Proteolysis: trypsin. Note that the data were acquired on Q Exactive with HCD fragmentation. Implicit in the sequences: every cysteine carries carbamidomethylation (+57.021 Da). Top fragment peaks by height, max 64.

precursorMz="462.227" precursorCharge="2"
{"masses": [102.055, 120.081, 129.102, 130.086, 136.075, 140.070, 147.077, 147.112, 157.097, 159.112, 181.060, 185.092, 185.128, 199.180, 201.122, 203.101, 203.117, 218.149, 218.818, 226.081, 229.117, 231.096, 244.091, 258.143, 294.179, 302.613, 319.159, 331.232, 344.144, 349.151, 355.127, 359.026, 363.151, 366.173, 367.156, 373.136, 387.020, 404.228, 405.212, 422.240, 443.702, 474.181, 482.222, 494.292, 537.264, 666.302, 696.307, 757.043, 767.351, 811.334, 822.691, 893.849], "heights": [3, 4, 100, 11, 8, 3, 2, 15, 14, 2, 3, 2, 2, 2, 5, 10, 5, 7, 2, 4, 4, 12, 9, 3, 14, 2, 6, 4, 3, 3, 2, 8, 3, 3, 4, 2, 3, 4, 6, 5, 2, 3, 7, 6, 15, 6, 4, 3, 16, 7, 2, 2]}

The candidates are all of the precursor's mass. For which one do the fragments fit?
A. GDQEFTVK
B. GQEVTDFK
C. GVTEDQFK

Answer: C (GVTEDQFK). A count of matched b and y ions gives 2 for A, 2 for B and 8 for C.

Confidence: high
Marked peaks:
  102.055 E immonium
  120.081 F immonium
  129.102 a2
  130.086 y1-NH3
  147.112 y1
  157.097 b2
  201.122 internal-VT
  203.101 internal-TE-CO
  231.096 internal-TE
  244.091 internal-DQ
  258.143 b3
  294.179 y2
  373.136 internal-EDQ
  404.228 y3-H2O
  405.212 y3-NH3
  422.240 y3
  474.181 internal-TEDQ
  537.264 y4
  666.302 y5
  767.351 y6